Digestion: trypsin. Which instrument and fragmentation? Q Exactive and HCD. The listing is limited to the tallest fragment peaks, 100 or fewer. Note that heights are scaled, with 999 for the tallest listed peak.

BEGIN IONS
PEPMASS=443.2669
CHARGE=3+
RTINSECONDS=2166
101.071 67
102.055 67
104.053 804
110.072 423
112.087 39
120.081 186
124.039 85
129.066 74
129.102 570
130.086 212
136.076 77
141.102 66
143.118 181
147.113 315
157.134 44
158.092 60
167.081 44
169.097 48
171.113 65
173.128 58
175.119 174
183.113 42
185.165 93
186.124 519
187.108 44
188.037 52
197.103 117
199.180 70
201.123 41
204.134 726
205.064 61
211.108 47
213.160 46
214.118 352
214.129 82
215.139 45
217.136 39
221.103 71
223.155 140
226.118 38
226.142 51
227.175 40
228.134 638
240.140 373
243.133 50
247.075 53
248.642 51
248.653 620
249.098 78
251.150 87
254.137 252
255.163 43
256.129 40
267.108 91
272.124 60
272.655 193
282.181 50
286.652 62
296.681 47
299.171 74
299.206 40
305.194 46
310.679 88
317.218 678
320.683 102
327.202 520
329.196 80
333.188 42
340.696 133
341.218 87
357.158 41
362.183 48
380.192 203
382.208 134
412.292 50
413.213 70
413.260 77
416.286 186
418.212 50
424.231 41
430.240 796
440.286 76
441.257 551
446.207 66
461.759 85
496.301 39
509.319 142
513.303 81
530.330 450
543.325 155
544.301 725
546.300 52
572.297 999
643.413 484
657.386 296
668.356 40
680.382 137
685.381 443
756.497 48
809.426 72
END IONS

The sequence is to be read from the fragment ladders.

Converting the precursor at m/z 443.2669 (3+) to neutral mass gives 1326.779 Da.

Start at 19.018 (water plus a proton) and follow the y series from the C-terminus:
y1 147.113: +128.095 = K
y2 204.134: +57.021 = G
y3 317.218: +113.084 = L/I
y4 416.286: +99.068 = V
y5 530.330: +114.044 = N
y6 643.413: +113.083 = L/I
y7 756.497: +113.084 = L/I
Intact peptide (MH+) less the final y ion: 571.29 = an unresolved gap

Series: b; read from: N-terminus; start: a proton (1.007):
b2 214.129: +213.122 = perhaps G + R, or N + V (order unknown)
b4 441.257: +227.128 = perhaps A + R, or L/I + N, or Q + V (order unknown)
b5 572.297: +131.040 = M
b6 685.381: +113.084 = L/I

Sequence with mass gaps: [213.122][227.128]MLLNVLGK. L = Leu or Ile.

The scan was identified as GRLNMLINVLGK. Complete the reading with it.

213.122 Da is GR, whose residues add up to 213.123.
227.128 Da is LN, whose residues add up to 227.127.
Peptide mass: 1326.781 Da (calculated).

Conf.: 99%
Ion assignments: {"572.297": "b(5)", "104.053": "M immonium", "204.134": "y(2)", "544.301": "a(5)", "317.218": "y(3)", "129.102": "y(1)-H2O", "441.257": "b(4)", "327.202": "internal INV", "186.124": "y(2)-H2O", "643.413": "y(6)", "530.330": "y(5)", "685.381": "b(6)", "147.113": "y(1)", "657.386": "a(6)", "130.086": "y(1)-NH3", "416.286": "y(4)", "197.103": "b(2)-NH3", "341.218": "internal LIN", "214.129": "b(2)", "513.303": "y(5)-NH3", "413.260": "a(4)", "440.286": "internal LINV", "286.652": "b(5)^2+", "756.497": "y(7)", "187.108": "y(2)-NH3", "424.231": "b(4)-NH3", "299.206": "y(3)-H2O", "668.356": "b(6)-NH3", "112.087": "R-NH3 immonium"}